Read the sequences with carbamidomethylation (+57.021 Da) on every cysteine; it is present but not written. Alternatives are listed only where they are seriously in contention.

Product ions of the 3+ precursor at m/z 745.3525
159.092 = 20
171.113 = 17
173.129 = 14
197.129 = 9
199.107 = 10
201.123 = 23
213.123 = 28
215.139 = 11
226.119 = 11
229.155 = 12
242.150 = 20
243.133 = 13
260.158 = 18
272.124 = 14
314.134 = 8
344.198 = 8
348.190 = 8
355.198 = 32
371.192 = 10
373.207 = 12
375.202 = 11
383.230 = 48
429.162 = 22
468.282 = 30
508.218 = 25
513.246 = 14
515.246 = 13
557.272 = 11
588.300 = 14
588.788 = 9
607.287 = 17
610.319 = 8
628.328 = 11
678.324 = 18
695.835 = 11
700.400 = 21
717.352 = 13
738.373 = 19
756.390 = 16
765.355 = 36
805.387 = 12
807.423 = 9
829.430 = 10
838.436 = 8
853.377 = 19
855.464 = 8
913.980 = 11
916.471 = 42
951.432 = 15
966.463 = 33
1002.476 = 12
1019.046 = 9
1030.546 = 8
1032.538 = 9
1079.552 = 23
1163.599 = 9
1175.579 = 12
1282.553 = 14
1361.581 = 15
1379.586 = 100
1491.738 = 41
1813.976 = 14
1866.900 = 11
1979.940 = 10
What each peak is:
348.190: y(3)
508.218: y(4)
607.287: y(5)
678.324: y(6)
765.355: y(7)
951.432: y(8)
1282.553: y(11)
1379.586: y(12)
242.150: b(2)
515.246: b(5)
628.328: b(6)
756.390: b(7)
855.464: b(8)
1361.581: y(12)-H2O
610.319: b(6)-H2O
738.373: b(7)-H2O
838.436: b(8)-NH3
314.134: internal-PTD
429.162: internal-PTDD
159.092: W immonium
Possible identities: {"QLADSLQVPTDDWSAVCSNK": "99%"}
Modifications: only the fixed ones; Molecular formula: C94H148N26O35S; Theoretical neutral mass: 2233.0321 Da; Mass error: +1.6 ppm; Explained intensity: 36%; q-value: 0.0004; From protein: long-chain-fatty-acid--CoA ligase (NEMVEDRAFT_v1g195566, A7T2D4); Residues: 623-642; Precursor neutral mass: 2233.036 Da; Stretches of unproven order: Q1-L2, A3-S5, T10-D12, S18-K20

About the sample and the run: Taxonomy: Nematostella vectensis. The digestion used trypsin. Which instrument? Q Exactive. Fragment peaks have been charge-reduced to 1+ wherever their charge could be determined.